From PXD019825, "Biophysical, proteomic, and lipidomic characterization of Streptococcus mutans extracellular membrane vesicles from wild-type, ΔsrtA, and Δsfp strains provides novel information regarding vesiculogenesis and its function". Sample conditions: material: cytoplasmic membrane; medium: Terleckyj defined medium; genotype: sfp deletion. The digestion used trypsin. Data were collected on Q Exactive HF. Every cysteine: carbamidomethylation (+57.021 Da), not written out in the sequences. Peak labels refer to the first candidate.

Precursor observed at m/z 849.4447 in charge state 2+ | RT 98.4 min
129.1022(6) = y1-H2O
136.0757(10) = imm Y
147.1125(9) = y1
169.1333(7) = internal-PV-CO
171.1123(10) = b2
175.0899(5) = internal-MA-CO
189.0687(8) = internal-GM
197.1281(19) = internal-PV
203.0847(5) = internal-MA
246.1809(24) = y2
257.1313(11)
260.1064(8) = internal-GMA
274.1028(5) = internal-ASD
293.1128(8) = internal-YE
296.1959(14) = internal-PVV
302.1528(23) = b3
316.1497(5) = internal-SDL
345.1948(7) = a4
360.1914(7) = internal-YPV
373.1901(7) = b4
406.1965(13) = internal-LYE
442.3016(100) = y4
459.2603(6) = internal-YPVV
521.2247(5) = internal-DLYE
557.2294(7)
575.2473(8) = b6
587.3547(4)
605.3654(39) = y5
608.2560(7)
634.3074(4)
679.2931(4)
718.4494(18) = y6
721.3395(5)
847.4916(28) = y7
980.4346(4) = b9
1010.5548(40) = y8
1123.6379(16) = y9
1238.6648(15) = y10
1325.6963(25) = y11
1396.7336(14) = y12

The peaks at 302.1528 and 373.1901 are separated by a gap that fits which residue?
Here the gap is 71.0373, a match for alanine (A) with its residue mass of 71.0371.

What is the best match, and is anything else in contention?
LGMASDLYEIYPVVK
Confidence: very strong

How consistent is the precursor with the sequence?
The computed m/z is 849.4446; the error is therefore +0.1 ppm.

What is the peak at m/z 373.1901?
That peak, m/z 373.1901, is b4: the first 4 residues (LGMA), charge 1+.